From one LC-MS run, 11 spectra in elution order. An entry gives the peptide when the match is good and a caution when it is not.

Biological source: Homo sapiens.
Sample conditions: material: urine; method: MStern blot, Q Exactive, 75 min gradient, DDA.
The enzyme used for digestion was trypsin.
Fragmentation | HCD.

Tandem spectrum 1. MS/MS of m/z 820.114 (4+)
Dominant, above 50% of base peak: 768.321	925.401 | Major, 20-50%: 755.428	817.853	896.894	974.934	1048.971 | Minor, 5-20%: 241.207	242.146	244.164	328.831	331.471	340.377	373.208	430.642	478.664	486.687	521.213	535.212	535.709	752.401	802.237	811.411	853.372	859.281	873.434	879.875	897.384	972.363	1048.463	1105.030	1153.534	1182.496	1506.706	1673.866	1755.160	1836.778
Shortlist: {"GSHC[Carbamidomethyl]EQC[Carbamidomethyl]LPLFVGSAVGGGTC[Carbamidomethyl]RPC[Carbamidomethyl]HAFC[Carbamidomethyl]R": "fairly high"}
Calculated monoisotopic mass: 3276.4256 Da
Neutral mass: 3276.427 Da
Residues whose order the peaks leave open: G1-C7, G17-R29
Identified fragments: b8 2+ = 486.687, b9 2+ = 535.212, b9 2+ 13C = 535.709, y13 2+ = 768.321, y14 2+ = 817.853, y15 2+ = 853.372, b7 = 859.281, y16 2+ = 896.894, y17 2+ = 925.401, b8 = 972.363, y18 2+ = 974.934, y19 2+ = 1048.463, y19 2+ 13C = 1048.971, y21 2+ = 1153.534, b10 = 1182.496

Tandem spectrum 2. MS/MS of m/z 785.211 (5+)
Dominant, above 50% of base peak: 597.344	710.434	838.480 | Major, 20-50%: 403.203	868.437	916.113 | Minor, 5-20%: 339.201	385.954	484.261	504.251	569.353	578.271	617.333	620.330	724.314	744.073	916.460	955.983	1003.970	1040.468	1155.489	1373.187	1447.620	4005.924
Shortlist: {"RNNVILQPLQPDTPYKITVIAVYEDGDGGHLTGNGR with an M+1 precursor": "fairly high"}
Calculated monoisotopic mass: 3920.0181 Da
Neutral mass: 3921.019 Da (M+1 peak)
Residues whose order the peaks leave open: R1-V4, P8-Q10, P11-V22, Y23-E24, G26-D27, G28-H30, G33-R36
Identified fragments: int. LQP = 339.201, y4 = 403.203, b4 = 484.261, y5 = 504.251, a5 = 569.353, y12 2+ = 578.271, b5 = 597.344, y6 = 617.333, b6 = 710.434, y14 2+ = 724.314, b7 = 838.480, y9 = 868.437, y11 = 1040.468, y26 2+ = 1373.187, y14 = 1447.620

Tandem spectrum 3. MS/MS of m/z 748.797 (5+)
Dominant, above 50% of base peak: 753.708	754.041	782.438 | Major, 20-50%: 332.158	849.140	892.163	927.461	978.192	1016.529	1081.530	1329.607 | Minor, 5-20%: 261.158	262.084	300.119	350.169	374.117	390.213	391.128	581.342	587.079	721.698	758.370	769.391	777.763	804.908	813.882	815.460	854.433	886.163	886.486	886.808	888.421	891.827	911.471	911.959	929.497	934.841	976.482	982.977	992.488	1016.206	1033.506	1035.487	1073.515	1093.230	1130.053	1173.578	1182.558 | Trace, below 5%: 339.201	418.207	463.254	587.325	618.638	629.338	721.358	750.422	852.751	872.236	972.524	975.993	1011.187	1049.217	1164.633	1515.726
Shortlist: {"TTFLMVDEEQTVPFALRDENLKGVVYTTRPLR with an M+1 precursor": "fairly high"}
Calculated monoisotopic mass: 3737.9451 Da
Neutral mass: 3738.949 Da (M+1 peak)
Residues whose order the peaks leave open: T1-F3, D7-E8, P13-K22, G23-R32
Identified fragments: b3-H2O = 332.158, b3 = 350.169, int. DEE = 374.117, b4 = 463.254, y10 2+ = 581.342, y20 3+ = 782.438, y21 3+ = 815.460, y22 3+ = 849.140, y23 3+ = 891.827, y23 3+ 13C = 892.163, y24 3+ = 934.841, y26 3+ = 1016.206, y27 3+ = 1049.217, y20-NH3 2+ = 1164.633

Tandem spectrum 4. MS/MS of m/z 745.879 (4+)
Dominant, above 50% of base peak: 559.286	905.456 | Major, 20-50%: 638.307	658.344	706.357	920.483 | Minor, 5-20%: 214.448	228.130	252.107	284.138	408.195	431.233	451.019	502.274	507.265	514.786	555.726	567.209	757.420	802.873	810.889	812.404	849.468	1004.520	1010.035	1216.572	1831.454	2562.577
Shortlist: {"NHGVVMPDANKENTLNQLVGAAFGAAGQR with an M+1 precursor": "fairly high"}
Calculated monoisotopic mass: 2978.4781 Da
Neutral mass: 2979.487 Da (M+1 peak)
Residues whose order the peaks leave open: N1-H2, G3-V4, P7-L15, N16-L18, G20-A22, A26-R29
Identified fragments: b2 = 252.107, b4 = 408.195, y4 = 431.233, y5 = 502.274, b5 = 507.265, y6 = 559.286, b6 = 638.307, y7 = 706.357, b15 2+ = 810.889, y10 = 905.456, y11 = 1004.520

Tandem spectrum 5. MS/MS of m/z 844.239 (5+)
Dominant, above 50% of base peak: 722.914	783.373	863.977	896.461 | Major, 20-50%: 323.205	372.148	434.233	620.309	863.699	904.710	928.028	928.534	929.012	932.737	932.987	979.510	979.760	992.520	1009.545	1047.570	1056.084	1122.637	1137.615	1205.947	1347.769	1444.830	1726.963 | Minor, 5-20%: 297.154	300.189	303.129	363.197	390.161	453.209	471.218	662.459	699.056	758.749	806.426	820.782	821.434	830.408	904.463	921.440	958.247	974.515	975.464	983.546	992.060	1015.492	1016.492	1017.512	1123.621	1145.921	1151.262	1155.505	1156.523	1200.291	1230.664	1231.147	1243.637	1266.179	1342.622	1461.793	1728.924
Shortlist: {"SSQSVLYSSNNKNYLAWYQQKPGQPPKLLIYWASTR with an M+1 precursor": "fairly high"}
Calculated monoisotopic mass: 4215.1542 Da
Neutral mass: 4216.159 Da (M+1 peak)
Residues whose order the peaks leave open: S1-Q3, V5-Y7, S8-K12, N13-L15, P22-Q24, P26-K27, S34-R36
Identified fragments: int. SVL = 300.189, b3 = 303.129, int. PPK = 323.205, y3 = 363.197, b4-H2O = 372.148, b4 = 390.161, y4 = 434.233, b5-H2O = 471.218, y5 = 620.309, int. PPKLLI = 662.459, y12 2+ = 722.914, y19 3+ = 758.749, y6 = 783.373, y20 3+ = 820.782, y15 2+ = 863.977, y7 = 896.461, b9-H2O = 921.440, y16 2+ = 928.028, y16 2+ 13C = 928.534, y24 3+ = 974.515, y17-NH3 2+ = 983.546, y17 2+ = 992.060, y8-NH3 = 992.520, y8 = 1009.545, y18-NH3 2+ = 1047.570, y18 2+ = 1056.084, y9 = 1122.637, y19 2+ = 1137.615, y29 3+ = 1151.262, y20 2+ = 1230.664, y21 2+ = 1266.179, y11 = 1347.769, y12 = 1444.830, y15 = 1726.963

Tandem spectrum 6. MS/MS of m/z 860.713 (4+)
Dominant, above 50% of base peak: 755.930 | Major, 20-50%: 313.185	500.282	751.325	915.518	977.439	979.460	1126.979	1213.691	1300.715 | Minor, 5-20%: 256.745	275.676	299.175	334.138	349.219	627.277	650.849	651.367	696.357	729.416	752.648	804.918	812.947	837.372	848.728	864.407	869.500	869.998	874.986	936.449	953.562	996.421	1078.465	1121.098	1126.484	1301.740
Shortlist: {"YSVTGPGADQPPTGIFIINPISGQLSVTKPLDR with an M+1 precursor": "fairly high"}
Calculated monoisotopic mass: 3437.8195 Da
Neutral mass: 3438.823 Da (M+1 peak)
Residues whose order the peaks leave open: Y1-I17, P20-I21, G23-L25, S26-V27, T28-K29, P30-R33
Identified fragments: y4 = 500.282, y6 = 729.416, y14 2+ = 755.930, y15 2+ = 812.947, y16 2+ = 869.500, y16 2+ 13C = 869.998, y8 = 915.518, y11 = 1213.691, y12 = 1300.715

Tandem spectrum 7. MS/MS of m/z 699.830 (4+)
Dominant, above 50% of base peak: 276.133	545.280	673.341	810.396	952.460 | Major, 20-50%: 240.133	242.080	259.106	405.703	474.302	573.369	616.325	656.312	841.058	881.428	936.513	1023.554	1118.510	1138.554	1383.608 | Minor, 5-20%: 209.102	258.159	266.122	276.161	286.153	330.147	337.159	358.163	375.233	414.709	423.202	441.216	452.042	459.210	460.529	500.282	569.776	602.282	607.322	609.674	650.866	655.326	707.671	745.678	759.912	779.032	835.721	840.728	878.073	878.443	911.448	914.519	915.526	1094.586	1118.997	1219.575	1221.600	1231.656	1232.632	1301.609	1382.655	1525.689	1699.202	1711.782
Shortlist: {"FQWVDGSRWN[Deamidated]FAYWAAHQPWSR": "low", "FQWVDGSRWNFAYWAAHQPWSR with an M+1 precursor": "low"}
Deamidation and a 13C precursor both add about 1 Da.
Neutral mass: 2795.291 Da
Identified fragments (best match): int. AH = 209.102, int. WV-CO = 258.159, b2-NH3 = 259.106, int. HQ = 266.122, b2 = 276.133, int. WV = 286.153, int. AHQ = 337.159, y6 2+ = 405.703, y7 2+ = 441.216, y4 = 545.280, y9 2+ = 569.776, y5-H2O = 655.326, y5-NH3 = 656.312, y5 = 673.341, y17 3+ = 707.671, y19 3+ = 779.032, y6 = 810.396, y20 3+ = 841.058, y7 = 881.428, y8 = 952.460, y18 2+ = 1118.510, y9 = 1138.554, y10 = 1301.609

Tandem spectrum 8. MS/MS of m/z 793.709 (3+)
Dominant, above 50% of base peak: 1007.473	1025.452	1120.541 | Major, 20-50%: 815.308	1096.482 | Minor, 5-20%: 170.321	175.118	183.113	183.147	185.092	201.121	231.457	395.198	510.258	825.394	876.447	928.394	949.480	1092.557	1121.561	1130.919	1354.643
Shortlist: {"DFRPFLC[Carbamidomethyl]ALYAPIC[Carbamidomethyl]MEYGR": "fairly high"}
Calculated monoisotopic mass: 2378.1010 Da
Neutral mass: 2378.105 Da
Residues whose order the peaks leave open: D1-A8, C14-E16, Y17-G18
Identified fragments: y1 = 175.118, y3 = 395.198, y6 = 815.308, y7 = 928.394, b8 = 1007.473, y8 = 1025.452, a9 = 1092.557, y9 = 1096.482, b9 = 1120.541, b11 = 1354.643

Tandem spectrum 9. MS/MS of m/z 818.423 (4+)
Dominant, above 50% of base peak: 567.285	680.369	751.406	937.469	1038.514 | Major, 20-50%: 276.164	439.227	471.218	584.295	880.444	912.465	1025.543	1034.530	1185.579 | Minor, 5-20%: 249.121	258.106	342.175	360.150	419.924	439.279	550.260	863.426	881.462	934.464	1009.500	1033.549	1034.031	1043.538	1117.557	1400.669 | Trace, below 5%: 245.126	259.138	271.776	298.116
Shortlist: {"NVQELKEAIKSLQWMAGGTFTGEALQYTR with an M+1 precursor": "fairly high"}
Calculated monoisotopic mass: 3268.6550 Da
Neutral mass: 3269.663 Da (M+1 peak)
Residues whose order the peaks leave open: N1-Q3, K6-A8, I9-A16, G17-T19, T28-R29
Identified fragments: int. TF = 249.121, int. QE = 258.106, y2-NH3 = 259.138, y2 = 276.164, b3 = 342.175, y3 = 439.227, b4 = 471.218, y4-NH3 = 550.260, y4 = 567.285, b5 = 584.295, y5 = 680.369, y6 = 751.406, y7-NH3 = 863.426, y7 = 880.444, b8 = 912.465, y8 = 937.469, b19-H2O 2+ = 1034.031, b19-NH3 2+ = 1034.530, y9 = 1038.514, y10 = 1185.579, y13 = 1400.669

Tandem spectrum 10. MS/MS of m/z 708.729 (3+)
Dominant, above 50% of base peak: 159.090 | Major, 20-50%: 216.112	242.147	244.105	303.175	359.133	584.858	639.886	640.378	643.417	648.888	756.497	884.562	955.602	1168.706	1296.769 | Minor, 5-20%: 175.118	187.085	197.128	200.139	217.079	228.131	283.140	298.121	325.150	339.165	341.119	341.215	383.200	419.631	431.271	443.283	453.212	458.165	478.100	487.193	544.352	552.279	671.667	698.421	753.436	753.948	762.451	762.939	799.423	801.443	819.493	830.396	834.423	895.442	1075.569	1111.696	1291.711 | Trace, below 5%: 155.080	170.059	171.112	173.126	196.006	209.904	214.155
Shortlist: {"DGWQLQVQGGVAQLVIKGAR with an M+1 precursor": "fairly high"}
Calculated monoisotopic mass: 2122.1647 Da
Neutral mass: 2123.165 Da (M+1 peak)
Residues whose order the peaks leave open: D1-W3, G10-V11, G18-A19
Identified fragments: immonium W = 159.090, int. VA = 171.112, y1 = 175.118, int. QV-CO = 200.139, int. QL-CO = 214.155, int. GW-CO = 216.112, int. QV = 228.131, int. QL = 242.147, int. GW = 244.105, y3 = 303.175, b3-H2O = 341.119, int. LQV = 341.215, b3 = 359.133, y4 = 431.271, b4 = 487.193, y5 = 544.352, y12 2+ = 584.858, y13-NH3 2+ = 640.378, y6 = 643.417, y13 2+ = 648.888, y14 2+ = 698.421, y15-NH3 2+ = 753.948, y7 = 756.497, y15 2+ = 762.451, y8 = 884.562, y9 = 955.602, y11 = 1111.696, y12 = 1168.706, y13 = 1296.769

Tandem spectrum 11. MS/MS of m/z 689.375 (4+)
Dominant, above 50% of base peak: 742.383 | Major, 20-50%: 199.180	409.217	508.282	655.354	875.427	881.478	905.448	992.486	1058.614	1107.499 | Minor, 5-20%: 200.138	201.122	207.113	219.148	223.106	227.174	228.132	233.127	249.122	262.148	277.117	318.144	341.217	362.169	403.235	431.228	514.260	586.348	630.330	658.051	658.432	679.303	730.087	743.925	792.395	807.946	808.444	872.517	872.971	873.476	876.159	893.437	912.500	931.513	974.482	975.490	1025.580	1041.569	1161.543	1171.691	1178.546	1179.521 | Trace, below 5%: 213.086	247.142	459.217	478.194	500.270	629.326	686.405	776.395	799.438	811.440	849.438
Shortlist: {"YPTPYGITVFENSIIWVDRNLKK with an M+1 precursor": "fairly high"}
Calculated monoisotopic mass: 2752.4588 Da
Neutral mass: 2753.471 Da (M+1 peak)
Residues whose order the peaks leave open: Y1-T3, Y5-G6, E11-N12, S13-I14, V17-D18, R19-K23
Identified fragments: a2 = 233.127, int. PYG = 318.144, b3 = 362.169, a4 = 431.228, b4 = 459.217, int. FENS = 478.194, int. IWVD = 514.260, y9 2+ = 586.348, int. PTPYGI = 629.326, int. PTPYGI 13C = 630.330, y5 = 658.432, b6 = 679.303, y11 2+ = 686.405, b7 = 792.395, y13-NH3 2+ = 799.438, y13 2+ = 807.946, y13 2+ 13C = 808.444, y7 = 872.517, y14-NH3 2+ = 872.971, y14-NH3 2+ 13C = 873.476, b8-H2O = 875.427, y14 2+ = 881.478, b8 = 893.437, b9-H2O = 974.482, b9-H2O 13C = 975.490, b9 = 992.486, y8-NH3 = 1041.569, y8 = 1058.614, y9 = 1171.691
Likely co-fragmented peptide: LLNLDGTC[Carbamidomethyl]ADSYSFVFSR [z=3] - b2 = 227.174, y2 = 262.148, b3 = 341.217, y3 = 409.217, y4 = 508.282, y5 = 655.354, y6 = 742.383, y7 = 905.448, y9 = 1107.499, y10 = 1178.546